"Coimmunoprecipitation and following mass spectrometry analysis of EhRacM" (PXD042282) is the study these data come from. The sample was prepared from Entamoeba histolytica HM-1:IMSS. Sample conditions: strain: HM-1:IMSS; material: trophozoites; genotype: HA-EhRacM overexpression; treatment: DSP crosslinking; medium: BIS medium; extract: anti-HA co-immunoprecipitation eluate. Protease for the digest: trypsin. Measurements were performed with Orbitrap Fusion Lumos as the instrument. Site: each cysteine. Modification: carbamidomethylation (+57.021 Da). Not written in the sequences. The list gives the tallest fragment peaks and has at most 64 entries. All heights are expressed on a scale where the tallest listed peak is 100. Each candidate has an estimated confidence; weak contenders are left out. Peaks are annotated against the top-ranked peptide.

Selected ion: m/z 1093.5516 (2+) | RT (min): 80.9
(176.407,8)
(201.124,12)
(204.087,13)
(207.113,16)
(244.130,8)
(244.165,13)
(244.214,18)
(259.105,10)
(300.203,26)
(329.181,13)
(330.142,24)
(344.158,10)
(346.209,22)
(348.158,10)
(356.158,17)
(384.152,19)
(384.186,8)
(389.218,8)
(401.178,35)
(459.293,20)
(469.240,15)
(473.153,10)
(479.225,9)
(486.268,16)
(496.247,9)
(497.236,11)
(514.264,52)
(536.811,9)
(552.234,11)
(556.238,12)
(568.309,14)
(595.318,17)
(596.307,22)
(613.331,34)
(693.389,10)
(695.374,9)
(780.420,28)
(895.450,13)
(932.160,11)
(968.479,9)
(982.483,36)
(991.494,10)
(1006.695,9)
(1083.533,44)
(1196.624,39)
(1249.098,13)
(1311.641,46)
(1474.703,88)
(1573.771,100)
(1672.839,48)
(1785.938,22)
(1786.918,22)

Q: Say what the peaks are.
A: [(201.124, "y2-NH3"), (259.105, "b3"), (329.181, "y3-NH3"), (330.142, "b4"), (344.158, "int SNAA"), (346.209, "y3"), (384.152, "b5-NH3"), (389.218, "int FIQ"), (401.178, "b5"), (459.293, "y4"), (486.268, "a6"), (496.247, "b6-H2O"), (497.236, "b6-NH3"), (514.264, "b6"), (595.318, "b7-H2O"), (596.307, "b7-NH3"), (613.331, "b7"), (693.389, "y6"), (695.374, "b8-NH3"), (780.420, "y7"), (895.450, "y8"), (982.483, "y9"), (1083.533, "y10"), (1196.624, "y11"), (1311.641, "y12"), (1474.703, "y13"), (1573.771, "y14"), (1672.839, "y15"), (1785.938, "y16")]

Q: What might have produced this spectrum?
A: GSNAALVVYDITSDSSFIQAK (confidence 99%)

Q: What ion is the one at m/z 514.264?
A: m/z 514.264 corresponds to b6, i.e. the first 6 residues (GSNAAL), charge 1+.

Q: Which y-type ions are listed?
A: y3, y4, y6, y7, y8, y9, y10, y11, y12, y13, y14, y15 and y16.